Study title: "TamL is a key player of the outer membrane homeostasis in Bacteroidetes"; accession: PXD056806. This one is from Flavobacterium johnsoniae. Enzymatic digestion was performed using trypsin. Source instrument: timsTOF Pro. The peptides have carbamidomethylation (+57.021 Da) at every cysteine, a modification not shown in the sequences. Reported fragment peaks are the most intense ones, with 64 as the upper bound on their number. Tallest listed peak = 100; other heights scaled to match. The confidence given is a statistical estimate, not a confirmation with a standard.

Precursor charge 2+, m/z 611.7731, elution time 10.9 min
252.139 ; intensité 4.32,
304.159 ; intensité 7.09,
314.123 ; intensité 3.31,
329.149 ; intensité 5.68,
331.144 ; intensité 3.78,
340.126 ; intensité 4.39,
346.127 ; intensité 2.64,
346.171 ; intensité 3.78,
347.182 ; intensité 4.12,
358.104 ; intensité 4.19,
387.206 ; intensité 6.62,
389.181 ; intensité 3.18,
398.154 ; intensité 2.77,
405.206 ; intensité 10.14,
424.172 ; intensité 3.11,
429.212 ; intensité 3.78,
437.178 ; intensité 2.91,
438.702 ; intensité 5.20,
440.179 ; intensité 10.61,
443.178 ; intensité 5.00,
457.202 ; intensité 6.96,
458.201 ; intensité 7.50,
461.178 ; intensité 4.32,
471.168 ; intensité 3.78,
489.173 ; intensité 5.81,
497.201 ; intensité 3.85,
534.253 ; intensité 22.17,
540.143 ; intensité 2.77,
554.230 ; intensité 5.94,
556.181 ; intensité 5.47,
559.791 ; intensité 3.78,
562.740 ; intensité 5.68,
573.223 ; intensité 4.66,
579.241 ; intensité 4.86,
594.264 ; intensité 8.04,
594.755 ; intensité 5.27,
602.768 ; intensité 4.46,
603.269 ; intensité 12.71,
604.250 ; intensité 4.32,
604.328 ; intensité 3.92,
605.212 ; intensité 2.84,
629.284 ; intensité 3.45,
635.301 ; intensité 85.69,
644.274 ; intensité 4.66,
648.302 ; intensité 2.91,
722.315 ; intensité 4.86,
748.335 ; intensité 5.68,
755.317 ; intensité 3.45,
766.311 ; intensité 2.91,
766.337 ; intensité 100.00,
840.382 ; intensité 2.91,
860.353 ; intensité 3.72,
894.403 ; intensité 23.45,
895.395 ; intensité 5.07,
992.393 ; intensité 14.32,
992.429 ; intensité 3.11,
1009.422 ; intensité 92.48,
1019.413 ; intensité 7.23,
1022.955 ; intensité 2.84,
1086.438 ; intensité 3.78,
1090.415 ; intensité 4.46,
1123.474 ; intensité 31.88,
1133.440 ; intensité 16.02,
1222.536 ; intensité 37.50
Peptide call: VNDQMTETER
Match probability: 0.99
PTMs: none
Molecular formula: C47H79N15O21S
Calculated monoisotopic mass: 1221.5296 Da
Mass error: +1.7 ppm
Matched intensity: 72%
Bonds covered: 8 of 9
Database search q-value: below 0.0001
From protein: Dipeptidyl-peptidase (SAMN05444388_103407, A0A1M5LBB3)
Organism: Flavobacterium johnsoniae
Neutral mass: 1221.532 Da
Identified fragments:
252.139 ; intensité 4.32 (none),
304.159 ; intensité 7.09 (y2),
314.123 ; intensité 3.31 (none),
329.149 ; intensité 5.68 (b3),
331.144 ; intensité 3.78 (none),
340.126 ; intensité 4.39 (none),
346.127 ; intensité 2.64 (none),
346.171 ; intensité 3.78 (none),
347.182 ; intensité 4.12 (none),
358.104 ; intensité 4.19 (none),
387.206 ; intensité 6.62 (y3-H2O),
389.181 ; intensité 3.18 (none),
398.154 ; intensité 2.77 (none),
405.206 ; intensité 10.14 (y3),
424.172 ; intensité 3.11 (none),
429.212 ; intensité 3.78 (a4),
437.178 ; intensité 2.91 (none),
438.702 ; intensité 5.20 (y7-H2O 2+),
440.179 ; intensité 10.61 (b4-NH3),
443.178 ; intensité 5.00 (none),
457.202 ; intensité 6.96 (b4),
458.201 ; intensité 7.50 (none),
461.178 ; intensité 4.32 (none),
471.168 ; intensité 3.78 (none),
489.173 ; intensité 5.81 (internal NDQM),
497.201 ; intensité 3.85 (none),
534.253 ; intensité 22.17 (y4),
540.143 ; intensité 2.77 (none),
554.230 ; intensité 5.94 (none),
556.181 ; intensité 5.47 (none),
559.791 ; intensité 3.78 (none),
562.740 ; intensité 5.68 (none),
573.223 ; intensité 4.66 (none),
579.241 ; intensité 4.86 (none),
594.264 ; intensité 8.04 (none),
594.755 ; intensité 5.27 (none),
602.768 ; intensité 4.46 (precursor-H2O 2+),
603.269 ; intensité 12.71 (precursor-NH3 2+),
604.250 ; intensité 4.32 (none),
604.328 ; intensité 3.92 (none),
605.212 ; intensité 2.84 (none),
629.284 ; intensité 3.45 (none),
635.301 ; intensité 85.69 (y5),
644.274 ; intensité 4.66 (none),
648.302 ; intensité 2.91 (none),
722.315 ; intensité 4.86 (none),
748.335 ; intensité 5.68 (y6-H2O),
755.317 ; intensité 3.45 (none),
766.311 ; intensité 2.91 (none),
766.337 ; intensité 100.00 (y6),
840.382 ; intensité 2.91 (none),
860.353 ; intensité 3.72 (none),
894.403 ; intensité 23.45 (y7),
895.395 ; intensité 5.07 (none),
992.393 ; intensité 14.32 (y8-NH3),
992.429 ; intensité 3.11 (none),
1009.422 ; intensité 92.48 (y8),
1019.413 ; intensité 7.23 (none),
1022.955 ; intensité 2.84 (none),
1086.438 ; intensité 3.78 (none),
1090.415 ; intensité 4.46 (none),
1123.474 ; intensité 31.88 (y9),
1133.440 ; intensité 16.02 (none),
1222.536 ; intensité 37.50 (precursor)